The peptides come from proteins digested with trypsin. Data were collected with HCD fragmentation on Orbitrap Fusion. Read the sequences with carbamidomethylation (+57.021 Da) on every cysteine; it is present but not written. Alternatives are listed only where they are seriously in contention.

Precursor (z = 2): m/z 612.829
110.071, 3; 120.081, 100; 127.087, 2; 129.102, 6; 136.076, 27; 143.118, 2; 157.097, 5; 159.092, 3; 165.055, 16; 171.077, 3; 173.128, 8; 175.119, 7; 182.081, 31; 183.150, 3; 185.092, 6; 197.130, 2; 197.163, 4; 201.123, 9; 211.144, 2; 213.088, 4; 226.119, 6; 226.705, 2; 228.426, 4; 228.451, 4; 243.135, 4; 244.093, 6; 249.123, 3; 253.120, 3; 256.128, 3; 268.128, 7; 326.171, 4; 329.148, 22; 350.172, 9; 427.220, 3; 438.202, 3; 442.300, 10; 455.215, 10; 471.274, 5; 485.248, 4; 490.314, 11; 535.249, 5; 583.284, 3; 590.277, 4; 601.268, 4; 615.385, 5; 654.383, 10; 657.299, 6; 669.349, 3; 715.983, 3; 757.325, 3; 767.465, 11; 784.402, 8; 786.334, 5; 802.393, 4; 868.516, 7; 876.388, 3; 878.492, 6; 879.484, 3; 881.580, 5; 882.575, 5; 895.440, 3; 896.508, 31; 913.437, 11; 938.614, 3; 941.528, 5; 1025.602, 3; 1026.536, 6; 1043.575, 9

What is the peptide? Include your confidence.
1. KVTLPDLEFY, high

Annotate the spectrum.
- 120.08: Imm-F
- 182.08: y1
- 896.51: b8
- 136.08: Imm-Y
- 329.15: y2
- 767.47: b7
- 455.22: internal PDLE
- 654.38: b6
- 442.30: b4
- 1043.58: b9
- 201.12: internal VT
- 173.13: internal VT-CO
- 868.52: a8
- 878.49: b8-H2O
- 185.09: internal PD-CO
- 326.17: internal LPD
- 243.14: internal LE
- 213.09: internal PD
- 879.48: b8-NH3
- 427.22: internal TLPD
- 211.14: b2-NH3

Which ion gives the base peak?
That peak, m/z 120.081, is Imm-F: the immonium ion of phenylalanine.

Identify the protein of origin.
Protein O-glucosyltransferase 3 (Poglut3, Q566E5), residues 229 to 238.

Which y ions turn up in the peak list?
y1 and y2.

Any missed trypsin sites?
1, on the C-terminal side of K1.